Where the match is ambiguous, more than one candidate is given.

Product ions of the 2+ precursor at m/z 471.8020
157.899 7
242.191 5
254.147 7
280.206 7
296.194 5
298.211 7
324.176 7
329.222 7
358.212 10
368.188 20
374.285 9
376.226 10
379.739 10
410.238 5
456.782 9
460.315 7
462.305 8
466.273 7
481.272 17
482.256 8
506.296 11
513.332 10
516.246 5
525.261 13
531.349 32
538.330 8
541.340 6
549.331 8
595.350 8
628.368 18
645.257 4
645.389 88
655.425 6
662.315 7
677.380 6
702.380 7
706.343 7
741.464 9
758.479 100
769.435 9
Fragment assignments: 460.315 [y4]; 531.349 [y5 +A]; 645.389 [y6 +N]; 758.479 [y7 +L]; 379.739 [y7++]; 298.211 [b3 +ALL]; 513.332 [y5-H2O]; 628.368 [y6-NH3]; 741.464 [y7-NH3]; 280.206 [b3-H2O]; 466.273 [b5-NH3]
Leading candidate: ALLNASILK, 98%
Mods: none
Calculated mass: 941.5910 Da
Error: -1.6 ppm
Explained intensity: 55%
Bond coverage: 4 of 8
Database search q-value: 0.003
Measured neutral mass: 941.589 Da
Order taken from the database: A1-L2, S6-K9

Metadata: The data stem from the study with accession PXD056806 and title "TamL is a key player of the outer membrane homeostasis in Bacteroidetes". Derived from Flavobacterium johnsoniae. Sample details: medium: CYE medium. Digestion protease: trypsin. Acquired on timsTOF Pro.